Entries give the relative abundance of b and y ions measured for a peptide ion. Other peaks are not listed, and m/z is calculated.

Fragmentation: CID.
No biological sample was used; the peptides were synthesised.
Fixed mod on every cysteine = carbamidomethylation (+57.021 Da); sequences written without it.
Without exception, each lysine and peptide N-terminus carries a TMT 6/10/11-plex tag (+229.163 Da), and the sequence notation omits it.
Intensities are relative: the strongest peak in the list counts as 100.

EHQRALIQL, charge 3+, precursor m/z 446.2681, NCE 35
'132.102' '2.00' y1+
'260.160' '2.00' y2+
'312.669' '2.00' b3++
'426.238' '1.00' b5++
'482.780' '6.00' b6++
'496.272' '1.00' b2+
'539.322' '17.00' b7++
'603.351' '100.00' b8++

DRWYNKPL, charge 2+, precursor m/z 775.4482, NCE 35
'229.155' '1.00' y2+
'345.197' '6.00' b1+
'501.298' '6.00' b2+
'586.413' '6.00' y3+
'603.353' '100.00' y7++
'661.375' '48.00' b6++
'687.378' '5.00' b3+
'700.456' '5.00' y4+
'709.901' '14.00' b7++
'850.441' '3.00' b4+
'863.519' '6.00' y5+
'964.484' '9.00' b5+
'1049.598' '15.00' y6+
'1205.699' '7.00' y7+
'1321.742' '5.00' b6+

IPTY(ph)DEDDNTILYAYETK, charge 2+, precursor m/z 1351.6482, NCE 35
'376.276' '6.00' y1+
'440.307' '2.00' b2+
'477.323' '15.00' y2+
'541.355' '3.00' b3+
'606.366' '17.00' y3+
'665.876' '1.00' y9++
'722.898' '4.00' y10++
'769.429' '31.01' y4+
'780.411' '8.00' y11++
'784.384' '9.00' b4+
'837.925' '17.00' y12++
'840.466' '39.99' y5+
'899.411' '34.01' b5+
'902.446' '10.00' y13++
'959.960' '26.00' y14++
'1003.530' '79.00' y6+
'1028.454' '29.00' b6+
'1081.474' '22.00' y15++
'1116.614' '95.02' y7+
'1143.481' '41.99' b7+
'1180.525' '62.99' y17++
'1229.698' '38.99' y8+
'1258.508' '100.00' b8+
'1330.746' '68.02' y9+
'1372.551' '12.00' b9+
'1444.788' '68.02' y10+
'1473.598' '6.00' b10+
'1559.815' '40.99' y11+
'1586.682' '10.00' b11+
'1674.842' '14.00' y12+
'1699.766' '27.00' b12+
'1803.885' '27.00' y13+
'1862.830' '24.00' b13+
'1918.912' '11.00' y14+
'1933.867' '11.00' b14+

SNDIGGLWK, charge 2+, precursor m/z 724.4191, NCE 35
'317.202' '4.00' b1+
'376.276' '18.01' y1+
'431.245' '5.00' b2+
'546.272' '100.00' b3+
'562.355' '22.00' y2+
'659.356' '16.00' b4+
'675.439' '5.00' y3+
'716.378' '28.00' b5+
'732.461' '7.00' y4+
'773.399' '8.00' b6+
'789.482' '33.01' y5+
'886.483' '17.00' b7+
'902.566' '77.00' y6+
'1017.593' '5.00' y7+
'1072.562' '10.00' b8+
'1131.636' '6.00' y8+

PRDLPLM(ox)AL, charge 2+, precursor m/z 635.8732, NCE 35
'350.174' '4.00' y3+
'356.221' '2.00' b4++
'404.748' '3.00' b5++
'461.290' '12.00' b6++
'463.258' '6.00' y4+
'472.765' '1.00' y8++
'483.324' '6.00' b2+
'534.807' '64.99' b7++
'560.311' '11.00' y5+
'570.326' '34.01' b8++
'598.351' '100.00' b3+
'673.395' '66.02' y6+
'711.435' '14.00' b4+
'921.572' '12.00' b6+
'1068.607' '3.00' b7+

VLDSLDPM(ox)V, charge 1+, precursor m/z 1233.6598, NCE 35
'442.323' '2.00' b2+
'557.350' '12.00' b3+
'644.382' '3.00' b4+
'757.466' '6.00' b5+
'872.493' '100.00' b6+
'969.545' '1.00' b7+
'1116.581' '4.00' b8+

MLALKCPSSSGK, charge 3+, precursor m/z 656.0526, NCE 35
'188.642' '2.00' y1++
'260.668' '1.00' y3++
'361.211' '28.00' b1+
'376.276' '29.00' y1+
'396.227' '6.00' y6++
'433.297' '15.00' y2+
'474.295' '30.00' b2+
'476.242' '9.00' y7++
'508.341' '75.98' b5++
'520.329' '24.00' y3+
'545.332' '34.01' b3+
'588.356' '100.00' b6++
'607.361' '36.01' y4+
'636.882' '21.00' b7++
'658.416' '3.00' b4+
'680.398' '20.00' b8++
'694.393' '15.00' y5+
'711.413' '24.00' y9++
'723.914' '24.00' b9++
'746.932' '37.99' y10++
'767.430' '10.00' b10++
'791.446' '81.98' y6+
'795.941' '14.00' b11++
'803.474' '87.99' y11++
'951.477' '20.00' y7+
'1015.674' '6.00' b5+
'1175.704' '4.00' b6+
'1308.735' '1.00' y8+

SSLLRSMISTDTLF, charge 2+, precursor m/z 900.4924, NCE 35
'317.202' '1.00' b1+
'404.234' '1.00' b2+
'502.792' '2.00' b7++
'517.318' '3.00' b3+
'559.334' '5.00' b8++
'596.293' '2.00' y5+
'602.850' '3.00' b9++
'630.402' '9.00' b4+
'642.337' '1.00' y11++
'653.374' '3.00' b10++
'698.879' '1.00' y12++
'710.887' '93.99' b11++
'761.411' '66.02' b12++
'786.503' '5.00' b5+
'796.409' '15.00' y7+
'817.953' '100.00' b13++
'873.536' '2.00' b6+
'1004.576' '4.00' b7+
'1117.660' '10.00' b8+
'1170.582' '2.00' y10+
'1204.692' '2.00' b9+
'1283.666' '2.00' y11+
'1305.740' '1.00' b10+
'1420.767' '3.00' b11+
'1483.782' '1.00' y13+
'1521.814' '2.00' b12+

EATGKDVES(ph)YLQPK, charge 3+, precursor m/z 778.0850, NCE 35
'301.197' '3.00' y3++
'359.213' '6.00' b1+
'376.276' '16.00' y1+
'430.250' '2.00' b2+
'473.328' '60.01' y2+
'522.770' '2.00' y6++
'530.806' '43.99' b6++
'531.298' '22.00' b3+
'580.340' '10.00' b7++
'587.291' '3.00' y7++
'588.319' '3.00' b4+
'601.387' '8.00' y3+
'636.826' '2.00' y8++
'644.861' '22.00' b8++
'694.339' '3.00' y9++
'714.471' '13.00' y4+
'728.360' '100.00' b9++
'809.892' '2.00' b10++
'866.434' '18.99' b11++
'872.968' '9.00' y10++
'877.534' '17.00' y5+
'901.479' '3.00' y11++
'930.463' '40.99' b12++
'945.577' '3.00' b5+
'952.003' '3.00' y12++
'978.990' '3.00' b13++
'987.521' '4.00' y13++
'1044.533' '4.00' y6+
'1060.604' '1.00' b6+
'1159.672' '1.00' b7+
'1173.575' '1.00' y7+
'1272.644' '5.00' y8+

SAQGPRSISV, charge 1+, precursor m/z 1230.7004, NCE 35
'388.239' '12.00' b2+
'405.234' '8.00' y4+
'516.298' '71.00' b3+
'561.336' '3.00' y5+
'573.319' '45.00' b4+
'658.388' '37.01' y6+
'670.372' '8.00' b5+
'715.410' '25.00' y7+
'826.473' '100.00' b6+
'843.468' '17.00' y8+
'913.505' '34.01' b7+
'914.505' '38.99' y9+
'1026.589' '30.00' b8+
'1113.621' '87.01' b9+

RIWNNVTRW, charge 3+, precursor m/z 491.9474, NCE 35
'400.242' '39.98' b4++
'457.264' '100.00' b5++
'462.246' '79.96' y3+
'506.798' '59.99' b6++
'557.322' '79.96' b7++
'561.314' '39.98' y4+
'635.372' '19.99' b8++
'675.357' '39.98' y5+